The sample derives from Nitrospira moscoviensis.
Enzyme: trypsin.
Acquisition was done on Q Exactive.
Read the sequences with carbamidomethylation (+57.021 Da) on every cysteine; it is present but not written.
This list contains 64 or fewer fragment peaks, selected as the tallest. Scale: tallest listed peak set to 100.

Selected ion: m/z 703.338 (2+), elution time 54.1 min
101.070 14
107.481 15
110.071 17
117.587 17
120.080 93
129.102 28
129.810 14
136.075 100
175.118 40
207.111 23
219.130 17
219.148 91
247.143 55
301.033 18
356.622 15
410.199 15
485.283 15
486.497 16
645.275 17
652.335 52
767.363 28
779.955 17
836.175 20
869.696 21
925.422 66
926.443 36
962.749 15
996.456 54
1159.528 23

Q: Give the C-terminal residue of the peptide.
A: Arginine, i.e. R.

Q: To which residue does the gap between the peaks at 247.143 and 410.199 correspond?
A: Gap: 163.056 | Match: tyrosine (Y) | Residue mass: 163.063

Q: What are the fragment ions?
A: 120.080 F immonium, 136.075 Y immonium, 175.118 y1, 219.148 a2, 247.143 b2, 410.199 b3, 652.335 y6, 767.363 y7, 925.422 y9, 996.456 y10, 1159.528 y11

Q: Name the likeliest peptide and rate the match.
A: VFYAGTN(deam)GSGLYR [0.99]

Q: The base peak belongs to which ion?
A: m/z 136.075 is assigned as Y immonium, that is, the immonium ion of tyrosine.